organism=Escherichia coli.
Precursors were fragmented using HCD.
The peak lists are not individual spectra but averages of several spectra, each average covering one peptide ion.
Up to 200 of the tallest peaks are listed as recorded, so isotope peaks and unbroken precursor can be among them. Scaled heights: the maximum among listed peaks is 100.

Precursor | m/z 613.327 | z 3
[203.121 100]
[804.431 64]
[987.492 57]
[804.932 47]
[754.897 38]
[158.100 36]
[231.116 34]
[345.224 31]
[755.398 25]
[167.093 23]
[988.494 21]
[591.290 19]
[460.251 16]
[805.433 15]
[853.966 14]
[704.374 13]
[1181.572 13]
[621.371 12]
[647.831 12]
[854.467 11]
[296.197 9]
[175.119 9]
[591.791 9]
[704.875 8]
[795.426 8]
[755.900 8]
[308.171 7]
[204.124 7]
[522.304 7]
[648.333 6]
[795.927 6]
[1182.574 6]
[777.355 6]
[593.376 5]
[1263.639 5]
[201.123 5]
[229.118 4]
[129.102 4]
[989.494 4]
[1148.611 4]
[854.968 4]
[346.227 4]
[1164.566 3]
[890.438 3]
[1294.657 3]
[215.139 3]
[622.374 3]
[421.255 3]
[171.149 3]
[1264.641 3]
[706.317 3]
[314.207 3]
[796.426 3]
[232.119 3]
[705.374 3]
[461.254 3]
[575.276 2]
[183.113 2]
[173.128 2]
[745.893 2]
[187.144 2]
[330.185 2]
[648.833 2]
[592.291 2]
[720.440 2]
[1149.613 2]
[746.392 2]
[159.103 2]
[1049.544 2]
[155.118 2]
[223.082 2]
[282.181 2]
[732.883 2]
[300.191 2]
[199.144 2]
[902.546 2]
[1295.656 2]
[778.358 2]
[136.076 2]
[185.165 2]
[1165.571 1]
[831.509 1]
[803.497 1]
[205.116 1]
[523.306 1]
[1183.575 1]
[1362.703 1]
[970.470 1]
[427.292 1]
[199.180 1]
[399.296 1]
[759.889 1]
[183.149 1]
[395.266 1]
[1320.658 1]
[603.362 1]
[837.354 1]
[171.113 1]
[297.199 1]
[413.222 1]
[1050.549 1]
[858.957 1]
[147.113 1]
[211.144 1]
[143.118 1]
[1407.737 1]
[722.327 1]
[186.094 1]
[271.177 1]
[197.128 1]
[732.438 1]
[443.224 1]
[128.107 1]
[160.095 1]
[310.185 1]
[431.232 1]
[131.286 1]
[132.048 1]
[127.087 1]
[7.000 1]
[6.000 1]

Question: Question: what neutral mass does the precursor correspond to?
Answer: It comes to 1836.959 Da, via (m/z − 1.00728) × 3.

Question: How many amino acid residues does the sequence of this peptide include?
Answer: Residue count: 16.

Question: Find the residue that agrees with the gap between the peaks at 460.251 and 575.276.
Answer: For a gap of 115.025, the match is aspartate (D), with residue mass 115.027.

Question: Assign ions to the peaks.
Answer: 175.119 y(1); 345.224 y(3); 460.251 y(4); 575.276 y(5); 706.317 y(6); 777.355 y(7); 890.438 y(8); 987.492 y(9); 1181.572 y(10); 591.290 y(10)(2+); 1294.657 y(11); 647.831 y(11)(2+); 1407.737 y(12); 704.374 y(12)(2+); 754.897 y(13)(2+); 804.431 y(14)(2+); 853.966 y(15)(2+); 231.116 b(2); 330.185 b(3); 431.232 b(4); 271.177 y(2)-NH3; 443.224 y(4)-NH3; 970.470 y(9)-NH3; 745.893 y(13)-H2O(2+); 795.426 y(14)-H2O(2+); 413.222 b(4)-H2O; 522.304 b(9)-H2O(2+); 203.121 a(2); 143.118 GL-CO internal; 171.113 GL internal; 171.149 VV-CO internal; 173.128 VT-CO internal; 183.113 VT-H2O internal; 183.149 PI-CO internal; 187.144 TL-CO internal; 197.128 TL-H2O internal; 199.144 VV internal; 201.123 VT internal; 211.144 PI internal; 215.139 TL internal; 282.181 PIA internal; 296.197 VTL-H2O internal; 300.191 VVT internal; 308.171 IH(cam) internal; 314.207 VTL internal; 421.255 LIH(cam) internal; 427.292 VTLI internal; 204.124 a(2) iso1; 232.119 b(2) iso1; 297.199 VTL-H2O internal iso1; 346.227 y(3) iso1; 461.254 y(4) iso1; 591.791 y(10)(2+) iso1; 592.291 y(10)(2+) iso2; 648.333 y(11)(2+) iso1; 648.833 y(11)(2+) iso2; 704.875 y(12)(2+) iso1; 705.374 y(12)(2+) iso2; 746.392 y(13)-H2O(2+) iso1; 755.398 y(13)(2+) iso1; 755.900 y(13)(2+) iso2; 778.358 y(7) iso1; 795.927 y(14)-H2O(2+) iso1; 796.426 y(14)-H2O(2+) iso2; 804.932 y(14)(2+) iso1; 805.433 y(14)(2+) iso2; 854.467 y(15)(2+) iso1; 854.968 y(15)(2+) iso2; 988.494 y(9) iso1; 989.494 y(9) iso2; 1182.574 y(10) iso1; 1183.575 y(10) iso2; 1295.656 y(11) iso1

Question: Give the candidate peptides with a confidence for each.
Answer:
1) MVVTLIH(cam)PIAMDDGLR, probability 99%